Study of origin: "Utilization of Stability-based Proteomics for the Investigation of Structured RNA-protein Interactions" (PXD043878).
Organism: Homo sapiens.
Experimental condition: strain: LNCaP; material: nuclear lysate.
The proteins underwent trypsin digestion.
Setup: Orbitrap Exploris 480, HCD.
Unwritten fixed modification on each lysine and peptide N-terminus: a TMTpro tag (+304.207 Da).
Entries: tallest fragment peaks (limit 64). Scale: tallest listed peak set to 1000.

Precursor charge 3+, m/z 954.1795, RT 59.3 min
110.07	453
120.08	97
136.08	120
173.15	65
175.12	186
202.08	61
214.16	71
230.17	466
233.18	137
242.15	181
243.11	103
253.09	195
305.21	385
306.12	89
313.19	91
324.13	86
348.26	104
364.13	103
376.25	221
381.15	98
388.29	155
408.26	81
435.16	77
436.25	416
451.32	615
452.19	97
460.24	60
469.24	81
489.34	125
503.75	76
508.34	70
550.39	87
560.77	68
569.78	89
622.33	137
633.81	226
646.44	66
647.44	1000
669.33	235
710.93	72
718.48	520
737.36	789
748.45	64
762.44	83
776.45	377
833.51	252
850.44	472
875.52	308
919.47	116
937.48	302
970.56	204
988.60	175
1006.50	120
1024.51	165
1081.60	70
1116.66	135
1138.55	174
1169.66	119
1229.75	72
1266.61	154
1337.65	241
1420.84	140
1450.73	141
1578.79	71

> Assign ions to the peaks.
647.44 is y3, 737.36 is b3, 451.32 is y1, 718.48 is y4, 850.44 is b4, 110.07 is Imm-H, 436.25 is b1, 305.21 is tag ion, 937.48 is b5, 833.51 is y5, 1337.65 is b9, 970.56 is y6, 253.09 is HD internal, 242.15 is IQ internal, 1138.55 is b7, 1024.51 is b6, 1266.61 is b8, 1450.73 is b10, 622.33 is b2, 1006.50 is b6-H2O, 1169.66 is y8, 919.47 is b5-H2O, 243.11 is NQ internal, 381.15 is QHD internal, 452.19 is AQHD internal, 313.19 is QAI internal, 550.39 is y2, 324.13 is HDA internal, 762.44 is y11(2+), 408.26 is a1, 214.16 is IQ-CO internal, 1578.79 is b11, 1081.60 is y7-NH3, 202.08 is SN internal

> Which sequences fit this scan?
MWDLSSNQAIQIAQHDAPVK - 99%

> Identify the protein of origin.
mRNA export factor RAE1 (RAE1, P78406), residues 112 to 131.

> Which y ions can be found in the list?
y1, y2, y3, y4, y5, y6, y8 and y11.

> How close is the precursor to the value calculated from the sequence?
The calculated m/z comes out at 954.1806, for an error of -1.1 ppm.